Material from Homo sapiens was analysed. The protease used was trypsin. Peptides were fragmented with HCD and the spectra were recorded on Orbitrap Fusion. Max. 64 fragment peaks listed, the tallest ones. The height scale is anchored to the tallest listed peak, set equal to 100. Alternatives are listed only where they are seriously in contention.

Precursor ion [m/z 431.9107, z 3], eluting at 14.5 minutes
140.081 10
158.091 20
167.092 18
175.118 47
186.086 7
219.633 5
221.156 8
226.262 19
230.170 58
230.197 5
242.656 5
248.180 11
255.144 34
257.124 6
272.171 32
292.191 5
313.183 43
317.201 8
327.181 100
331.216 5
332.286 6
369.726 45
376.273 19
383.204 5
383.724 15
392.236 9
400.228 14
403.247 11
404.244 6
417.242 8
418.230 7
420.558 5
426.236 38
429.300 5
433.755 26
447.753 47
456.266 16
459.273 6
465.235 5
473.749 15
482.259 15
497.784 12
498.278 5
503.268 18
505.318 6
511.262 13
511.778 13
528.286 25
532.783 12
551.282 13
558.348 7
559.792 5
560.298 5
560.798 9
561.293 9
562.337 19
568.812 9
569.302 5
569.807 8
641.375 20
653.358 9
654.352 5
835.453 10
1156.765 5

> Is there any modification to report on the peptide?
Yes, modified as follows: a TMT 6/10/11-plex tag on the N-terminus and carbamidomethylation on H3.

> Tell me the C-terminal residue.
Arginine (R).

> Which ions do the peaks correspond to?
y1-NH3 = 158.091, y1 = 175.118, cleaved tag = 230.170, y2-NH3 = 255.144, internal-QQ = 257.124, y2 = 272.171, b3++ = 327.181, b1 = 331.216, y3-NH3 = 383.204, b4++ = 383.724, y3 = 400.228, y6++ = 418.230, prec-NH3+++ = 426.236, b5++ = 447.753, b2 = 459.273, y7-NH3++ = 473.749, y7++ = 482.259, b6-NH3++ = 503.268, y4-NH3 = 511.262, b6++ = 511.778, y4 = 528.286, y5 = 641.375, b3 = 653.358, y6 = 835.453

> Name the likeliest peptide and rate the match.
1. [TMT6plex]-TQH[Carbamidomethyl]IQQPR | fairly confident

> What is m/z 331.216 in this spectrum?
m/z 331.216: b1, the first residue (T), charge 1+.

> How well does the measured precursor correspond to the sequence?
Calc. m/z 431.9124, error -3.8 ppm.

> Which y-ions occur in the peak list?
y1, y2, y3, y4, y5, y6 and y7.

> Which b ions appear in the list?
b1, b2, b3, b4, b5 and b6.